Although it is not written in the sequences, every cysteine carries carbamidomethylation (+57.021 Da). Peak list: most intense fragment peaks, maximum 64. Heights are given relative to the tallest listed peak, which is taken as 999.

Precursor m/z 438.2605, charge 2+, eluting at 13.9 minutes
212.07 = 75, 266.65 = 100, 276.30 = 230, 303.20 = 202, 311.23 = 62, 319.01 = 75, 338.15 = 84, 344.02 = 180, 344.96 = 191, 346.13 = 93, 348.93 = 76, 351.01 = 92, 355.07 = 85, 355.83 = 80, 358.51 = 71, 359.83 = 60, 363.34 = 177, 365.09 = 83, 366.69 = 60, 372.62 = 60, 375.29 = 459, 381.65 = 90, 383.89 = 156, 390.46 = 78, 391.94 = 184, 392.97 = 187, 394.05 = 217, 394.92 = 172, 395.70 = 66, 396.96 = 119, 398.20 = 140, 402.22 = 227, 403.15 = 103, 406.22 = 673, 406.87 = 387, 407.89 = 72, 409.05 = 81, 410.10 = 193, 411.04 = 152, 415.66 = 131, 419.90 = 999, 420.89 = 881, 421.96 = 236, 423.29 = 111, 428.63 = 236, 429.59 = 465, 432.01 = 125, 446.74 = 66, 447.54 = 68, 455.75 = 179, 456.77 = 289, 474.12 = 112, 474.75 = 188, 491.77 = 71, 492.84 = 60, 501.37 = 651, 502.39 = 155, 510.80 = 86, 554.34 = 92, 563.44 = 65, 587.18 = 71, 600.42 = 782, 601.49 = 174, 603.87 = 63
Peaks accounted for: 276.30 [b_2], 303.20 [y_2], 375.29 [b_3], 402.22 [y_3], 429.59 [precursor-H2O 2+], 501.37 [y_4], 502.39 [y_4 13C], 600.42 [y_5], 601.49 [y_5 13C]
Assignment: M(ox)KVVVQR
Est. probability: 0.98
Mods: oxidation on M1; Molecular formula: C37H70N12O10S; Calculated monoisotopic mass: 874.5059 Da; Mass error: +0.7 ppm; Intensity explained: 27%; Bond coverage: 4 of 6

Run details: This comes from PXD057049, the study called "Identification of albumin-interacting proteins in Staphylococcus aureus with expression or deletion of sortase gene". organism=Staphylococcus aureus. The study examines how Staphylococcus aureus forms biofilms in vivo, where albumin is a major matrix component. Proteins from wild-type and sortase A (srtA) deletion mutant cell extracts were pulled down with albumin-conjugated beads, in triplicate, to find cell wall proteins that bind albumin. Sample conditions: genotype: srtA deletion; treatment: albumin bait; extract: albumin pull-down. Digestion: trypsin. Note that the data were acquired on LTQ Orbitrap Elite with CID fragmentation. Fragment m/z values are accurate only to about 0.5.